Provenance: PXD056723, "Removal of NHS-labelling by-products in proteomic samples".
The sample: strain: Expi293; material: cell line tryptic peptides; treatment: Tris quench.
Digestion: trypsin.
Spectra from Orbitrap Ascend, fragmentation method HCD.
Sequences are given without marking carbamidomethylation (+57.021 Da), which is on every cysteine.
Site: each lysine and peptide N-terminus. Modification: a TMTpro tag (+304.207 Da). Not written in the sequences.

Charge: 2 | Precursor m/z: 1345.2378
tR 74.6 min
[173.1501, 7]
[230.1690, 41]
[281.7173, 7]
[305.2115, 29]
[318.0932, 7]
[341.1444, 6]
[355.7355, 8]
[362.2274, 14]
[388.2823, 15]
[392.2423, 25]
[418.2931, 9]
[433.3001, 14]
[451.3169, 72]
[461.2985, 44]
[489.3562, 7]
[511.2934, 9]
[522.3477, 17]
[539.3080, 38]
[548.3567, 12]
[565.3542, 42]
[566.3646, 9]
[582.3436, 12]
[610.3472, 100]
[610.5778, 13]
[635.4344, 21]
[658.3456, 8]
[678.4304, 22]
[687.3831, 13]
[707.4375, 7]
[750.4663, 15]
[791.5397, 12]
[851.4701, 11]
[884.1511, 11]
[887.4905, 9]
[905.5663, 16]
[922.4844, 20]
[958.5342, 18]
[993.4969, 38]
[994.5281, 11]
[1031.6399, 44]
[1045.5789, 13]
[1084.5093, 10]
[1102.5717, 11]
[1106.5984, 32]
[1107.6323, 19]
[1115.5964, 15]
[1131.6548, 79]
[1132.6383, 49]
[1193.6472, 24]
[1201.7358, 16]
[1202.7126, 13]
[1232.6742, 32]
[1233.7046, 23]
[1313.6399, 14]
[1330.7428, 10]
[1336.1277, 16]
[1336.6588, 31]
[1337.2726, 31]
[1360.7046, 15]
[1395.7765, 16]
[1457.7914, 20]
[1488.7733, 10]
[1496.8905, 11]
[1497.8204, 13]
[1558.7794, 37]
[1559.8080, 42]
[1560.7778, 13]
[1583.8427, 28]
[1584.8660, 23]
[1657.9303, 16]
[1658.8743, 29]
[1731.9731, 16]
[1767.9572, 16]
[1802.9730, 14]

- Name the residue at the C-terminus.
  The residue is lysine (K).

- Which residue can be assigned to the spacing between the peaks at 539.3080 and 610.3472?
  Gap: 71.0392 | Match: alanine (A) | Residue mass: 71.0371

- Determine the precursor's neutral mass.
  Multiplying (m/z − 1.00728) by 2 gives a neutral mass of 2688.461 Da.

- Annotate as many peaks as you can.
  451.3169 = y1, 565.3542 = y2, 678.4304 = y3, 791.5397 = y4, 905.5663 = y5, 1131.6548 = y7, 1395.7765 = y9, 1583.8427 = y11, 1767.9572 = y13, 392.2423 = b1, 539.3080 = b2, 610.3472 = b3, 922.4844 = b7, 1106.5984 = b9, 1193.6472 = b10, 1558.7794 = b13, 582.3436 = a3, 341.1444 = internal-PEN, 305.2115 = tag ion

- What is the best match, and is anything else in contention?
  1. SFAPGSAALSTYTPENLLNK	0.90

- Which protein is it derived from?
  Protein LRATD2 (LRATD2, Q96KN1, Homo sapiens), residues 96 to 115.

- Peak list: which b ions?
  b1, b2, b3, b7, b9, b10 and b13.